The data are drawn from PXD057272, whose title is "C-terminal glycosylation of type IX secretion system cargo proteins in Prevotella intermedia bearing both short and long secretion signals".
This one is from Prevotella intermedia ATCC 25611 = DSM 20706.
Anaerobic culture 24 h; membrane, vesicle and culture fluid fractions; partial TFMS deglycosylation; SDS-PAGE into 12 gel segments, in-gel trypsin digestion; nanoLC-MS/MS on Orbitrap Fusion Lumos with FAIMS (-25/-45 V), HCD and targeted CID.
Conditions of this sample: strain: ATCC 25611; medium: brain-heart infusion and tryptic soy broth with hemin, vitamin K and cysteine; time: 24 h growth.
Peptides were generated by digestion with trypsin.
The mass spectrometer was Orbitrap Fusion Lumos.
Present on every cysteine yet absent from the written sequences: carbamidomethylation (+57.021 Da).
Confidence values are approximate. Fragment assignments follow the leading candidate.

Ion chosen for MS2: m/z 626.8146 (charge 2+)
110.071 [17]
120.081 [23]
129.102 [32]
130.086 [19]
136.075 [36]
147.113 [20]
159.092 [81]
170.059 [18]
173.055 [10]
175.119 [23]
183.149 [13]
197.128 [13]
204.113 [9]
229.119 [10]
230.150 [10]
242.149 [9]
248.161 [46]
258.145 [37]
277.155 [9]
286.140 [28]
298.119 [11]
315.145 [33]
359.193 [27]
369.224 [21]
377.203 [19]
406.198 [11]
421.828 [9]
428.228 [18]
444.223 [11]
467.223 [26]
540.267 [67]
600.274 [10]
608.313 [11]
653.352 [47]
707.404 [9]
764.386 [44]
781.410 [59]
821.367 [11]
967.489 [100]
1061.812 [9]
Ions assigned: 147.113 (y1) | 248.161 (y2) | 377.203 (y3) | 540.267 (y4) | 653.352 (y5) | 781.410 (y6) | 967.489 (y7) | 173.055 (b2) | 286.140 (b3) | 600.274 (b5) | 129.102 (y1-18) | 130.086 (y1-17) | 230.150 (y2-18) | 359.193 (y3-18) | 764.386 (y6-17) | 258.145 (a3) | 242.149 (internal-QI) | 277.155 (internal-IY) | 315.145 (internal-WQ) | 406.198 (internal-IYE) | 428.228 (internal-IWQ) | 136.075 (immonium Y) | 159.092 (immonium W)
Candidates, best first:
1. N[+0.9840]GIWQIYETK, probability 98%
Precursor error: +0.9 ppm | Share of listed intensity explained: 76% | Bonds covered: 8 of 9 | Measured neutral mass: 1251.615 Da | Residues whose order the peaks leave open: N1-G2